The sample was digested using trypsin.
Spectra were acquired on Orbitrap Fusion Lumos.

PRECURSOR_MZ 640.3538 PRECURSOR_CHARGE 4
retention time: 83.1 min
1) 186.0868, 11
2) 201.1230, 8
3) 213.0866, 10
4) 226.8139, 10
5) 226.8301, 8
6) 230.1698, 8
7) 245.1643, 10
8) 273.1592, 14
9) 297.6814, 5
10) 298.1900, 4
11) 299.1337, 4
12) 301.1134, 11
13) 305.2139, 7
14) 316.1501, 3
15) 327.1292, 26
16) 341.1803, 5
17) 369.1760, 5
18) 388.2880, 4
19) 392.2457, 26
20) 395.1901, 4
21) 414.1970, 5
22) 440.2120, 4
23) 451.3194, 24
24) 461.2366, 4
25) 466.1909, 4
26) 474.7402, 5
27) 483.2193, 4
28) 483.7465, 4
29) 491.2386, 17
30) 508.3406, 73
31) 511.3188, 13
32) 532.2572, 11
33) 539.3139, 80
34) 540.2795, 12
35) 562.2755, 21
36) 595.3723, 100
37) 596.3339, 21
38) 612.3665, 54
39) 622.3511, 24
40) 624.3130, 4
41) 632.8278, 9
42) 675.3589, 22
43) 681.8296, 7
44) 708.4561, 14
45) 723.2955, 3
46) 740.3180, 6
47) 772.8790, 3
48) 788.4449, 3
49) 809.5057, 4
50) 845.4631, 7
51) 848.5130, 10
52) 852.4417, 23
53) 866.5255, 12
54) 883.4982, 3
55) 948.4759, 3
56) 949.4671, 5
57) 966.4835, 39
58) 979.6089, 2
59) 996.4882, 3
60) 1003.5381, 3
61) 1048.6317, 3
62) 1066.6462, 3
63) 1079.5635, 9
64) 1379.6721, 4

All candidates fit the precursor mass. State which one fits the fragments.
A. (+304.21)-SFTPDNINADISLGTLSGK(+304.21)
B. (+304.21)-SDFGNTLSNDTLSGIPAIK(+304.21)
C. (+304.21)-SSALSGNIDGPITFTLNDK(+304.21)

The answer is A, (+304.21)-SFTPDNINADISLGTLSGK(+304.21).

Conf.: very strong
Assigned peaks: [(186.0868, "internal-NA"), (201.1230, "internal-IS"), (213.0866, "internal-PD"), (298.1900, "y(3)²⁺"), (301.1134, "internal-NAD"), (305.2139, "whole tag"), (316.1501, "internal-DIS"), (327.1292, "internal-PDN"), (392.2457, "b(1)"), (414.1970, "internal-INAD"), (440.2120, "internal-PDNI"), (451.3194, "y(1)"), (508.3406, "y(2)"), (511.3188, "a(2)"), (539.3139, "b(2)"), (595.3723, "y(3)"), (612.3665, "a(3)"), (622.3511, "b(3)-H2O"), (708.4561, "y(4)"), (788.4449, "y(13)-NH3²⁺"), (809.5057, "y(5)"), (845.4631, "y(14)-NH3²⁺"), (848.5130, "y(6)-H2O"), (852.4417, "b(5)"), (866.5255, "y(6)"), (948.4759, "b(6)-H2O"), (966.4835, "b(6)"), (979.6089, "y(7)"), (1048.6317, "y(8)-H2O"), (1066.6462, "y(8)"), (1079.5635, "b(7)"), (1379.6721, "b(10)")]